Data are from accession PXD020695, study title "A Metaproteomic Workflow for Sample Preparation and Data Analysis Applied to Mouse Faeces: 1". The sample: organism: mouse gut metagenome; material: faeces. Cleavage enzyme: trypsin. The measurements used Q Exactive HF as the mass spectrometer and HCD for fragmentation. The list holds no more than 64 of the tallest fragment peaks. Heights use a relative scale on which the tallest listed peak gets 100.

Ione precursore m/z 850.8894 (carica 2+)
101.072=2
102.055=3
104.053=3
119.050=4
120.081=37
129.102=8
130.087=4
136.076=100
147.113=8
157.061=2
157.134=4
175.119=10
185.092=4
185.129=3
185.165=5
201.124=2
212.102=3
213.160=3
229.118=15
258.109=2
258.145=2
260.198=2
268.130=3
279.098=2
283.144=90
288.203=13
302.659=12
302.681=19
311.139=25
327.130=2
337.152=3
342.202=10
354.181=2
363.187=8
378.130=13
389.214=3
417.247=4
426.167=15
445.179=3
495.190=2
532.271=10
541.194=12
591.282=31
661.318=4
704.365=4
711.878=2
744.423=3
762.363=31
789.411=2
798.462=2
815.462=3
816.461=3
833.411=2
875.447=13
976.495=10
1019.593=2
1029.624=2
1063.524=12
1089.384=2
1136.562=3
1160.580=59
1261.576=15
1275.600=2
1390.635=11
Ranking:
- YFDDPSTITEDEIR (confidence 99%)
Modifications: none; Theoretical neutral mass: 1699.7577 Da; Residues whose order the peaks leave open: Y1-F2
Fragment assignments: immonium E 102.055 | immonium F 120.081 | immonium Y 136.076 | y1 175.119 | int PS 185.092 | a2 283.144 | y2 288.203 | b2 311.139 | int FDD 378.130 | y3 417.247 | b3 426.167 | y4 532.271 | b4 541.194 | y5 661.318 | y6 762.363 | y7 875.447 | y8 976.495 | y9 1063.524 | y10 1160.580 | y11 1275.600 | y12 1390.635